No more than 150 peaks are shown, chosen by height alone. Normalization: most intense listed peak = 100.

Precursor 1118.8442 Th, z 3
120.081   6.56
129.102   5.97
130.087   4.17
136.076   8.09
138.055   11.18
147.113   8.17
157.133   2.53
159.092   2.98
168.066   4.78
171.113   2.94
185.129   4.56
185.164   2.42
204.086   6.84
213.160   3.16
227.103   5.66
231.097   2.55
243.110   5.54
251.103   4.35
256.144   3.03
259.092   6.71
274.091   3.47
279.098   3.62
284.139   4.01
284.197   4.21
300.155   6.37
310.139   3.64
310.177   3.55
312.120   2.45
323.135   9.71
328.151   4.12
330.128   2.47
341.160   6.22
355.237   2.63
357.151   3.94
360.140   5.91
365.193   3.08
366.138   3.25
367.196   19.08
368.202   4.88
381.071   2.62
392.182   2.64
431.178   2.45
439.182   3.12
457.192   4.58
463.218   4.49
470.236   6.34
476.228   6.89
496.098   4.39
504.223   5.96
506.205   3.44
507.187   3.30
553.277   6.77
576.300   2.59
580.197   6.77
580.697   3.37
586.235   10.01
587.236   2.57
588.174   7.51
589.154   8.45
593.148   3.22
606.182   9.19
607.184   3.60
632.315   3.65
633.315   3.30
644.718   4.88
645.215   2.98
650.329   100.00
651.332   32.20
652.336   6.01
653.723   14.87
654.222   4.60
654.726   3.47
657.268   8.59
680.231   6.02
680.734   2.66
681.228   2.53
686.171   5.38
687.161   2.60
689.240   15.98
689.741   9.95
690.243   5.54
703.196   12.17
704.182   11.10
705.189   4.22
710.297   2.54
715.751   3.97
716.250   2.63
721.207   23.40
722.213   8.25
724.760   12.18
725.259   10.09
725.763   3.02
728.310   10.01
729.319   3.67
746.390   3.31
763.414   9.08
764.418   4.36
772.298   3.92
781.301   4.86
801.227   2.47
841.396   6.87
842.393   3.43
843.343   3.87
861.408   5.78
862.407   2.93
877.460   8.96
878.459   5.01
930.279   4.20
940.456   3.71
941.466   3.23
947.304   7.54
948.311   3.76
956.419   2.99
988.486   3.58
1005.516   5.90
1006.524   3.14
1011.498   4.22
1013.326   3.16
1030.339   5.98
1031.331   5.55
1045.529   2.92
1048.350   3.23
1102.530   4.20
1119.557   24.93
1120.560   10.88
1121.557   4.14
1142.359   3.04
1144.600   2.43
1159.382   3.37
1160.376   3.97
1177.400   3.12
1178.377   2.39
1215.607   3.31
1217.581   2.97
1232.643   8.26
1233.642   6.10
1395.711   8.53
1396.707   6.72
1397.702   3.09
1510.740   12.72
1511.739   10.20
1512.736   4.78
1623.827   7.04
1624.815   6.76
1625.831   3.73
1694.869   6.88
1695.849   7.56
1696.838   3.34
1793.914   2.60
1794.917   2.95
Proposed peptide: QPNC(+47.98)DDPETEEAALVAIDYINQNLPWGYK [probable, 85%]; alternatively none of these [unlikely, 15%]
Calculated mass: 3353.5034 Da
Error: +2.2 ppm
Intensity explained: 65%
Protein: Alpha-2-HS-glycoprotein (AHSG, P02765)
Protein positions: 29-57
Organism: Homo sapiens
Precursor neutral mass: 3353.511 Da
Identified fragments: y1 = 147.113 | y2 = 310.177 | y3 = 367.196 | y4 = 553.277 | y5 = 650.329 | y6 = 763.414 | y7 = 877.460 | y8 = 1005.516 | y10 = 1232.643 | y11 = 1395.711 | y12 = 1510.740 | y13 = 1623.827 | y14 = 1694.869 | y15 = 1793.914 | b5 = 606.182 | b6 = 721.207 | b8 = 947.304 | b9 = 1048.350 | b10 = 1177.400 | y1-H2O = 129.102 | y1-NH3 = 130.087 | y6-NH3 = 746.390 | y8-NH3 = 988.486 | y9-NH3 = 1102.530 | y10-NH3 = 1215.607 | b3-NH3 = 323.135 | b5-H2O = 588.174 | b5-NH3 = 589.154 | b6-H2O = 703.196 | b6-NH3 = 704.182 | b7-NH3 = 801.227 | b8-NH3 = 930.279 | b9-H2O = 1030.339 | b10-H2O = 1159.382 | b10-NH3 = 1160.376 | internal AL-CO = 157.133 | internal VA = 171.113 | internal AL = 185.129 | internal LV-CO = 185.164 | internal LV = 213.160 | internal PE = 227.103 | internal ET = 231.097 | internal NQ = 243.110 | internal DY-CO = 251.103 | internal PW-CO = 256.144 | internal EE = 259.092 | internal DY = 279.098 | internal PW = 284.139 | internal ALV = 284.197 | internal AID = 300.155 | internal PET-H2O = 310.139 | internal EEA-H2O = 312.120 | internal PET = 328.151 | internal EEA = 330.128 | internal PWG = 341.160 | internal AALV = 355.237 | internal NQN = 357.151 | internal ETE = 360.140 | internal NC(+47.98)D = 381.071 | internal IDY = 392.182 | internal TEEA = 431.178 | internal PETE = 457.192 | internal AIDY = 463.218 | internal INQN = 470.236 | internal NC(+47.98)DD = 496.098 | internal PWGY = 504.223 | internal PETEE = 586.235 | internal PNC(+47.98)DD = 593.148 | internal PETEEA = 657.268 | imm. Y = 136.076 | imm. W = 159.092 | y3 iso1 = 368.202 | internal PETEE iso1 = 587.236 | b5 iso1 = 607.184 | y5 iso1 = 651.332 | y5 iso2 = 652.336 | b6-NH3 iso1 = 705.189 | b6 iso1 = 722.213 | y6 iso1 = 764.418 | y7 iso1 = 878.459 | b8 iso1 = 948.311 | y8 iso1 = 1006.524 | y10 iso1 = 1233.642 | y11 iso1 = 1396.707 | y11 iso2 = 1397.702 | y12 iso1 = 1511.739 | y12 iso2 = 1512.736 | y15 iso1 = 1794.917

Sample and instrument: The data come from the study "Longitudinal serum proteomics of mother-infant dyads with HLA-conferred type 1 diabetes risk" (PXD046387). In terms of species, the sample is from Homo sapiens. Sample details: material: cord blood serum; clinical group: HLA-conferred type 1 diabetes risk; time: birth. The digesting enzyme was trypsin. Fragment spectra were generated by HCD and measured on Q Exactive HF.